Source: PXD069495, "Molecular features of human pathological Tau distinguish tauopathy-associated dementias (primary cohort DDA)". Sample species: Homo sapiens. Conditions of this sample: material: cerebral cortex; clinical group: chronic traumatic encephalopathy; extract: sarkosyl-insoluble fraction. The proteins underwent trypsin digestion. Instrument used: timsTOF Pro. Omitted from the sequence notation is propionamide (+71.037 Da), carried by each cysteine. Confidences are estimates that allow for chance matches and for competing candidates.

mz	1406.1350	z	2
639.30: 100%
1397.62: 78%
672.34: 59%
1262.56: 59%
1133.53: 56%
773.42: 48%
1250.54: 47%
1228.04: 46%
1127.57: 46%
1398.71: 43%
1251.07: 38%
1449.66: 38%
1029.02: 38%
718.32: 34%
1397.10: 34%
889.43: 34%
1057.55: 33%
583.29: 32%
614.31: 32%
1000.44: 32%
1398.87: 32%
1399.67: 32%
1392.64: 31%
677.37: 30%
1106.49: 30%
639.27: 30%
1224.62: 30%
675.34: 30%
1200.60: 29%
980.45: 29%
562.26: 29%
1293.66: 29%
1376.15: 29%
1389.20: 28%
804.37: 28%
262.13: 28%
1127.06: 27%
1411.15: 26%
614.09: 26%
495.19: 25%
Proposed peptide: IGWSLDSCSTQ[Deamidated]LGEEPFSYGYGGTGK - unlikely; alternatively IGWSLDSCSTQLGEEPFSYGYGGTGK via the M+1 peak - unlikely
A deamidated peptide is hard to tell from a heavier isotope of the unmodified one.
Neutral mass: 2810.255 Da
Peak identities under the best match:
  639.30 y7
  672.34 b6
  1133.53 y11
  1228.04 y23++
  1250.54 b11
  1262.56 y12
  1397.10 p-H2O++
  1397.62 p-NH3++